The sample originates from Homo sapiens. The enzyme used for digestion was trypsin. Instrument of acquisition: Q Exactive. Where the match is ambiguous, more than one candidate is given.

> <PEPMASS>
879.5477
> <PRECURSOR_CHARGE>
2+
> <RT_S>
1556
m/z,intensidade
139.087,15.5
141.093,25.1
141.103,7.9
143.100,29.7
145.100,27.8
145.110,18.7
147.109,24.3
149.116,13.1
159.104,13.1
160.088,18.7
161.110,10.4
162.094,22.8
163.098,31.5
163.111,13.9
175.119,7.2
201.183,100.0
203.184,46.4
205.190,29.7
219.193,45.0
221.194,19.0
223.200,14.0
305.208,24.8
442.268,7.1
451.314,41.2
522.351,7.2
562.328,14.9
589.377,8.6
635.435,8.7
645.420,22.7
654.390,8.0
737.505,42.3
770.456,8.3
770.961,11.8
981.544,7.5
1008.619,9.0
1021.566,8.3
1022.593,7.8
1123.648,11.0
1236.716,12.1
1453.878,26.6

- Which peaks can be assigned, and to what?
  y1 +K(itraq8) at 451.314, y2 +A at 522.351, y3 +I at 635.435, y7 at 1021.566, b1 +(itraq8)-K(itraq8) at 737.505, b4 +VGD at 1008.619, b5 +D at 1123.648, b5^2 at 562.328, b6 +I at 1236.716, b7^2 +A at 654.390, tag ion at 305.208

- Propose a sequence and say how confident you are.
    (itraq8)-K(itraq8)VGDDIAK(itraq8) - 0.99

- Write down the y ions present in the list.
  y1, y2, y3 and y7.

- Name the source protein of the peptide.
  Large ribosomal subunit protein uL11 (RPL12, P30050), residues 41 to 48.

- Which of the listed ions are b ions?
  b1, b4, b5, b6 and b7.

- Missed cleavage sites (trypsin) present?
  The number of missed sites is 1: after K1.